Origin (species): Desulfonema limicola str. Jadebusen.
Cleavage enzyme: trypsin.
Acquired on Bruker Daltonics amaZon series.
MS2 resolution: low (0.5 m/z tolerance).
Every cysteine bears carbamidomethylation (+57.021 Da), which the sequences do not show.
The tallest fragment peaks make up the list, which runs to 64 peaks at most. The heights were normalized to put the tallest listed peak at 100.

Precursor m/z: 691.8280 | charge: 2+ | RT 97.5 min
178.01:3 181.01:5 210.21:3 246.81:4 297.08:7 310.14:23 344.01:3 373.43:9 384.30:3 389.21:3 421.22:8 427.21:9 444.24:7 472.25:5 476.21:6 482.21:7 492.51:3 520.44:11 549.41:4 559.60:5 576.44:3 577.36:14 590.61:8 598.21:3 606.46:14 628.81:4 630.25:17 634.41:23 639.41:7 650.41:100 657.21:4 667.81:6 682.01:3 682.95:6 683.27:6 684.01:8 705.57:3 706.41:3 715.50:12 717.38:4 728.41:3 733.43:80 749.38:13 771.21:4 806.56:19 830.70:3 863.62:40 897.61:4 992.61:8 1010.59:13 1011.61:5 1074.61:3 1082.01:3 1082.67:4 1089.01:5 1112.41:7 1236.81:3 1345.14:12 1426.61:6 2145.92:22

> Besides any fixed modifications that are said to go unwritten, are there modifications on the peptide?
No, there is none to report.

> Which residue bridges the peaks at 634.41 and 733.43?
The residue mass of valine (V) is 99.07, which matches the gap of 99.02.

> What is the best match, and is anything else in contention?
VAMAFGGVPAGDYK - near certain

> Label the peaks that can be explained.
y2 310.14
b4 373.43
y4 482.21
a5 492.51
b5 520.44
a6 549.41
b6 577.36
a7 606.46
b7 634.41
y6 650.41
prec-H2O++ 682.95
a8 705.57
b8-H2O 715.50
b8 733.43
y7 749.38
y8 806.56
b9 830.70
y9 863.62
y10-H2O 992.61
y10 1010.59
y10 isotope 1011.61
b13 1236.81

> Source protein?
CO-methylating acetyl-CoA synthase (cdhC, A0A975B8J2), residues 229 to 242.

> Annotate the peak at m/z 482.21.
Ion y4 is the peak at m/z 482.21: the last 4 residues (GDYK), charge 1+.

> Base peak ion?
The peak at m/z 650.41 comes from y6, that is, the last 6 residues (PAGDYK), charge 1+.